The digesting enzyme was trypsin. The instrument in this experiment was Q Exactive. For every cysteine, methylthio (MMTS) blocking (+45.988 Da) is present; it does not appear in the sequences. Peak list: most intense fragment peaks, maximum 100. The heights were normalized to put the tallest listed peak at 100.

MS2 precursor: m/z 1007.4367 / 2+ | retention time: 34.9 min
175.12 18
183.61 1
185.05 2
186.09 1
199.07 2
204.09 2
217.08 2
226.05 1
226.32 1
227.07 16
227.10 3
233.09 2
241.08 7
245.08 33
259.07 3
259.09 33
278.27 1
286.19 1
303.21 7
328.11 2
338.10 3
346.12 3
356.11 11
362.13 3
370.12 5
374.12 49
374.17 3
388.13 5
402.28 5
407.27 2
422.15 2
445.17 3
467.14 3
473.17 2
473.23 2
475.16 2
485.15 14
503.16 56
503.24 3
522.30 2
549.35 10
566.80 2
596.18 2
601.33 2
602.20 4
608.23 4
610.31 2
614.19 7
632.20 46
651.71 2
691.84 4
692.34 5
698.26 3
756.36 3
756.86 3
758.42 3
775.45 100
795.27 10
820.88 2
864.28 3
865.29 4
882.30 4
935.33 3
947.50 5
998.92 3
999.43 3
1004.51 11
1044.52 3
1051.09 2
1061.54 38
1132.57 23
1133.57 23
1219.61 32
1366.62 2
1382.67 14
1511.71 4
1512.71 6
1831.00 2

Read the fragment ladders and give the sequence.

The neutral mass of the precursor (m/z 1007.4367, 2+) is 2012.859 Da.

The y series goes from the C-terminus, and its starting value is water plus a proton (19.018):
y1 175.12: +156.10 = R
y2 303.21: +128.09 = K
y3 402.28: +99.07 = V
y4 549.35: +147.07 = F
y6 775.45: +226.10 = tentatively E + P, order unknown
y8 947.50: +172.05 = tentatively D + G, order unknown
y9 1004.51: +57.01 = G
y10 1061.54: +57.03 = G
y11 1132.57: +71.03 = A
y12 1219.61: +87.04 = S
y13 1382.67: +163.06 = Y
y14 1511.71: +129.04 = E
Going from the last y ion to the whole peptide (MH+): 502.16 = an unassigned stretch

With a proton (1.007) as the starting point, the b ladder from the N-terminus reads:
b2 245.08: +244.07 = tentatively D + E, or M(+15.99) + P, order unknown
b3 374.12: +129.04 = E
b4 503.16: +129.04 = E
b5 632.20: +129.04 = E
b6 795.27: +163.07 = Y
b7 882.30: +87.03 = S

Putting the steps together: [244.07]EEEYSAGG[172.05][226.10]FVKR. This is not a full sequence.

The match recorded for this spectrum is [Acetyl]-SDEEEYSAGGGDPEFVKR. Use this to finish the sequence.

- [Acetyl]-SD: calculated 244.070, observed 244.07
- GD: calculated 172.048, observed 172.05
- PE: calculated 226.095, observed 226.10
Peptide mass: 2012.860 Da (calculated).

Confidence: 0.99
Interpreted peaks:
y6 775.45
b4 503.16
b3 374.12
b5 632.20
y10 1061.54
b2 245.08
int EE 259.09
y12 1219.61
y11+i 1133.57
y11 1132.57
y1 175.12
b2-18 227.07
b4-18 485.15
y13 1382.67
b3-18 356.11
y9 1004.51
y4 549.35
b6 795.27
b5-18 614.19
int EE-18 241.08
y2 303.21
y14+i 1512.71
y13(2+)+i 692.34
int EEE-18 370.12
y3 402.28
int EEE 388.13
y8 947.50
b7 882.30
y13(2+) 691.84
y14 1511.71
y6-17 758.42
y14(2+)+i 756.86
int PE 227.10
precursor-17(2+) 998.92
b7-18 864.28
a3 346.12
y14(2+) 756.36
b8-18 935.33
y12(2+) 610.31
a2 217.08
int EEY 422.15
a4 475.16
y15(2+) 820.88
int PEFVK 601.33
y2-17 286.19
int AGG 186.09